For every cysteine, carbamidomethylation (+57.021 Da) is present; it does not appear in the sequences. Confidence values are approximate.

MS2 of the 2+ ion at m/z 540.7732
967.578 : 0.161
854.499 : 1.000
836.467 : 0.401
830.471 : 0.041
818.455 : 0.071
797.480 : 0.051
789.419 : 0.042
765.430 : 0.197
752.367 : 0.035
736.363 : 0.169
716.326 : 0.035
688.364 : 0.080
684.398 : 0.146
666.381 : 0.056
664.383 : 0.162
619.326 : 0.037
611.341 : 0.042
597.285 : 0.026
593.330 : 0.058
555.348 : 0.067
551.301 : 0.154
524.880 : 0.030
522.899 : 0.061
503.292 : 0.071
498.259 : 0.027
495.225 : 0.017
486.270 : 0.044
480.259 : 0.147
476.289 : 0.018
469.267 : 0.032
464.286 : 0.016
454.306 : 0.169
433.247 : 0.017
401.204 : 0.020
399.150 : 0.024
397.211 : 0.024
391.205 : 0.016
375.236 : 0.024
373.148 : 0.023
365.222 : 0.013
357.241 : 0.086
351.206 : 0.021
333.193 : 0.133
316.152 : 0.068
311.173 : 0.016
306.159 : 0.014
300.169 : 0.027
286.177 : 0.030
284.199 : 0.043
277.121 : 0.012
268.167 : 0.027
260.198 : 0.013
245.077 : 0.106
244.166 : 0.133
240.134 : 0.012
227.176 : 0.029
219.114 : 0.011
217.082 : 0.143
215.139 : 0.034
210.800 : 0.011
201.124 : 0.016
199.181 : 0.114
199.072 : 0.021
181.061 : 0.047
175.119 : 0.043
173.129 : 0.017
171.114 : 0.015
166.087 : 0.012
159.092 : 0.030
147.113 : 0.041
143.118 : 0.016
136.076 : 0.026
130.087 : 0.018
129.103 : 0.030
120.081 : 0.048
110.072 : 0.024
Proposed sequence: DEATLAFWK (confidence 99%)
Modifications: none; Calculated mass: 1079.5288 Da; Intensity explained: 33%; Cleavages seen: 7 of 8; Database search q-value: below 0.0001; Residues whose order the peaks leave open: D1-E2
Peak assignments: y1 at 147.11, y2 at 333.19, y3 at 480.26, y4 at 551.30, y5 at 664.38, y6 at 765.43, y7 at 836.47, b2 at 245.08, y1-18 at 129.10, y1-17 at 130.09, y7-18 at 818.46, b4-18 at 399.15, a2 at 217.08, internal ATL-18 at 268.17, internal ATL at 286.18, internal TLAF at 433.25, imm. F at 120.08, imm. W at 159.09
Likely also present: LLGIETPLPK, 2+, precursor 540.84. Ions: b2 at 227.18, y2 at 244.17, b3 at 284.20, y4 at 454.31, y5 at 555.35, y6 at 684.40, y7 at 797.48, y8 at 854.50, y9 at 967.58

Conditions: Species in the dataset: Homo sapiens and Toxoplasma gondii RH. Infected human fibroblasts were lysed in cell lysis buffer. Proteins were stacked on a NuPAGE gel and digested in-gel with trypsin. NanoLC-MS/MS used a 200 cm µPAC column, a 360-min gradient and a Q Exactive HF. Recorded for this sample: strain: RH AP2XII-1 mAID / AP2XI-2 mAID; material: infected human foreskin fibroblast cells; genotype: AP2XII-1 and AP2XI-2 conditional double knockdown (auxin-inducible degron); treatment: indole-3-acetic acid (AP2 depletion); time: 48 h; medium: DMEM with 10% fetal bovine serum. Proteins were cut into peptides with trypsin. For these measurements the instrument was Q Exactive HF.